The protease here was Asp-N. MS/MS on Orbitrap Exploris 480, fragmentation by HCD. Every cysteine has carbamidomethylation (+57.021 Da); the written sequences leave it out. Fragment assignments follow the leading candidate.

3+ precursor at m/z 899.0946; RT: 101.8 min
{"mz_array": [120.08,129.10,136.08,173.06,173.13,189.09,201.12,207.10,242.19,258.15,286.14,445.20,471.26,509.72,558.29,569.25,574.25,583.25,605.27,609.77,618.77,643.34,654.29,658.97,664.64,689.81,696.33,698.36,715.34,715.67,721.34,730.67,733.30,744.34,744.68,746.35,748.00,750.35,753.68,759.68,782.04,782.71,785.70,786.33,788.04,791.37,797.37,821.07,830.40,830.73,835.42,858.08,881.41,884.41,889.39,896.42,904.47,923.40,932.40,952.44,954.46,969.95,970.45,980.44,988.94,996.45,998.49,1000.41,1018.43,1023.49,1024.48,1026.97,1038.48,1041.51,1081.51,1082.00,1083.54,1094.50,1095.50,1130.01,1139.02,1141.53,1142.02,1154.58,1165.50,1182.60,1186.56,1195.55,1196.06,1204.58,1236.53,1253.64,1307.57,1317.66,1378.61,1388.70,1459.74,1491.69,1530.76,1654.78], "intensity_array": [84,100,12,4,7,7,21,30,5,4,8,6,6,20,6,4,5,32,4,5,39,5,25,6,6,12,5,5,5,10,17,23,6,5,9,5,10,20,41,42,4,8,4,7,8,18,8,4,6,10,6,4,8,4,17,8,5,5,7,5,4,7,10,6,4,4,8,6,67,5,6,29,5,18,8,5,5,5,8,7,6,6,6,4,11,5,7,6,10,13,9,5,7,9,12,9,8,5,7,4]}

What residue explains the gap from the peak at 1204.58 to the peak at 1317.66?
Gap: 113.08 | Match: leucine or isoleucine (L/I) | Residue mass: 113.08

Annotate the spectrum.
ion	m/z
y2+	207.10
y6+	643.34
y9+	1041.51
y10+	1204.58
y11+	1317.66
y12+	1388.70
y13+	1459.74
y14+	1530.76
y21++	1141.53
b2+	173.06
b3+	286.14
b5+	471.26
b6+	558.29
b9+	889.39
b9++	445.20
b10+	1018.43
b10++	509.72
b11+	1165.50
b11++	583.25
b12+	1236.53
b12++	618.77
b13+	1307.57
b13++	654.29
b14+	1378.61
b14++	689.81
b15+	1491.69
b15++	746.35
b16+	1654.78
b17++	896.42
b18++	969.95
b19++	1026.97
b20++	1095.50
b21++	1139.02
b22++	1195.55
y2-H2O+	189.09
y9-H2O+	1023.49
y9-NH3+	1024.48
y10-H2O+	1186.56
b10-H2O+	1000.41
b11-H2O++	574.25
b12-H2O++	609.77
b21-H2O++	1130.01
a3+	258.15
internal-SL-CO	173.13
internal-SL	201.12
internal-LK	242.19
imm(F)	120.08
imm(Y)	136.08
b18++ M+1	970.45
b22++ M+1	1196.06

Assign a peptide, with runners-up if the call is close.
DGLKGSSDEEFAAALYHFNHSLVTS (99%)

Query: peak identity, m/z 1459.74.
Peak m/z 1459.74 -> y13+: the last 13 residues (AALYHFNHSLVTS), charge 1+.

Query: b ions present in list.
b2, b3, b5, b6, b9, b10, b11, b12, b13, b14, b15, b16, b17, b18, b19, b20, b21 and b22.

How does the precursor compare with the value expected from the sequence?
The mass error is +2.1 ppm, as the calculated m/z is 899.0927.